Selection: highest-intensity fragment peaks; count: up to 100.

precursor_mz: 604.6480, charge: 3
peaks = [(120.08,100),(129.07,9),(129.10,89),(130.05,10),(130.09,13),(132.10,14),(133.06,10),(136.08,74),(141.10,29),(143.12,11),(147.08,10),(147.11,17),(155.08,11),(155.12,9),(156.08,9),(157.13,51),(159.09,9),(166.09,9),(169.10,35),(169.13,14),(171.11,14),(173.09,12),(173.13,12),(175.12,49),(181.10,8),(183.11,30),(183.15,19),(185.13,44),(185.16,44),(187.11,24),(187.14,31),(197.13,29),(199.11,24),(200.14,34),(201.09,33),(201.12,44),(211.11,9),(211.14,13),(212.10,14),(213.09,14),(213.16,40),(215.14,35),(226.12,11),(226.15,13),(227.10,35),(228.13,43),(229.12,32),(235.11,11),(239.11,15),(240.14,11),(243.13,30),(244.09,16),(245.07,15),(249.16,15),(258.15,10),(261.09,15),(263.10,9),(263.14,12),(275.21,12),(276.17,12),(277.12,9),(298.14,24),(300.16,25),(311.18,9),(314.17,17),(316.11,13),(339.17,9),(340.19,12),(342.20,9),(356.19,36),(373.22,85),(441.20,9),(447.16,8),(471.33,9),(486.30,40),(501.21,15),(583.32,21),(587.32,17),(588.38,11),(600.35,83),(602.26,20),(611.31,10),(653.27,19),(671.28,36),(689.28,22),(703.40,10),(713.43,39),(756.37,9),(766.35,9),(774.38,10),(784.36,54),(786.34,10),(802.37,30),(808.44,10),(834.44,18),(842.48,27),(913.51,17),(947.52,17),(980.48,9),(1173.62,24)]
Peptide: DFTHTSLPAELNLPTR
Est. probability: 0.99
Modified residues: none; Monoisotopic mass: 1810.9214 Da; Matched intensity: 33%; Bonds covered: 13 of 15; Source protein: Uncharacterized protein (AA0117_g1295, A0A177DY15); Residues: 68-83; Measured neutral mass: 1810.922 Da; Residues the ladder does not order: D1-F2, T3-H4
Annotation: 120.08 is imm(F) | 175.12 is y1 | 235.11 is a2 | 263.10 is b2 | 276.17 is y2 | 298.14 is internal-PAE | 314.17 is internal-AEL | 356.19 is y3-NH3 | 373.22 is y3 | 486.30 is y4 | 501.21 is b4 | 583.32 is y5-NH3 | 600.35 is y5 | 602.26 is b5 | 671.28 is b6-H2O | 689.28 is b6 | 713.43 is y6 | 774.38 is a7 | 784.36 is b7-H2O | 802.37 is b7 | 842.48 is y7 | 913.51 is y8

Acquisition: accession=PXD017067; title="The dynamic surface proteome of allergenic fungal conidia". Sample conditions: organism: Alternaria alternata; material: resting conidia. Digestion: trypsin. The instrument used was Q Exactive.